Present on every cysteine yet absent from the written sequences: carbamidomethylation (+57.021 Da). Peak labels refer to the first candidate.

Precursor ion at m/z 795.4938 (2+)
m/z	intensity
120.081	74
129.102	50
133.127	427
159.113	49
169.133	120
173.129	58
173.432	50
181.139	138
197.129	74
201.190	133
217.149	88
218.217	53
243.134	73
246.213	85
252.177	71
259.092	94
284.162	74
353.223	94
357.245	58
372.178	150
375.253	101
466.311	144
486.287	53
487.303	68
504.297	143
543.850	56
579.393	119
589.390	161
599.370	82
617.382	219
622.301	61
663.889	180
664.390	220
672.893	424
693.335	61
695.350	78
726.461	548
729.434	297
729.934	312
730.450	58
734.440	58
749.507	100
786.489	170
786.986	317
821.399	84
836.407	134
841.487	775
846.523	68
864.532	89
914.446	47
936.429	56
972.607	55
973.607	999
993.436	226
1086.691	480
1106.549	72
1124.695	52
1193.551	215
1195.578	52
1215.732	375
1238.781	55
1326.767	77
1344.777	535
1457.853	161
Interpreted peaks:
y1 +R[Label:13C(6)] 181.139
y2 +A 252.177
y3 +T 353.223
y4 +L 466.311
y5 +L 579.393
y6 +F 726.461
y7 +D 841.487
y8 +K[Label:2H(4)] 973.607
y8^2 487.303
y9 +I 1086.691
y9^2 543.850
y10 +E 1215.732
y11 +E 1344.777
y11^2 672.893
y12 +I 1457.853
y12^2 729.434
b2 +K[Label:2H(4)]I 246.213
b3 +E 375.253
b4 +E 504.297
b5 +I 617.382
b6 +K[Label:2H(4)] 749.507
b7 +D 864.532
y11-18 1326.767
y11-18^2 663.889
b3-18 357.245
b4-18 486.287
b5-18 599.370
b7-18 846.523
a2 218.217
a5 589.390
parent-18^2 786.489
parent-17^2 786.986
internal-IE 243.134
internal-EE 259.092
internal-IEE 372.178
immonium F 120.081
y11-18^2 13C 664.390
y12^2 13C 729.934
Candidate: K[Label:2H(4)]IEEIK[Label:2H(4)]DFLLTAR[Label:13C(6)] [near certain, 99%]
Theoretical neutral mass: 1588.9735 Da; Mass error: -0.3 ppm; Backbone bonds with an ion: 12 of 12; From protein: Large ribosomal subunit protein eL38 (RPL38, P63173); Position in protein: 4-16; Species: Homo sapiens; Neutral mass: 1588.973 Da

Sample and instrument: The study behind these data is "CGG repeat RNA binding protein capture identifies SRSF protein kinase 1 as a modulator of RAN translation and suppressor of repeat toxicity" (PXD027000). The sample was prepared from Homo sapiens. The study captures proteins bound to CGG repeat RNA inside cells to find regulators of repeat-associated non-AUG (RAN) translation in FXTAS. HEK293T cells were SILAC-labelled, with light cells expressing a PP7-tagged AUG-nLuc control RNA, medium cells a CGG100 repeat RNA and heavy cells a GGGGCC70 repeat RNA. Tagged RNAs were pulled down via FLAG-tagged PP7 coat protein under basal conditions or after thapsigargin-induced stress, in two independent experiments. Sample conditions: strain: HEK293T; material: cells; extract: FLAG pull-down of PP7-tagged RNA. Digestion was done with trypsin. Run on Orbitrap Fusion, fragmented with HCD.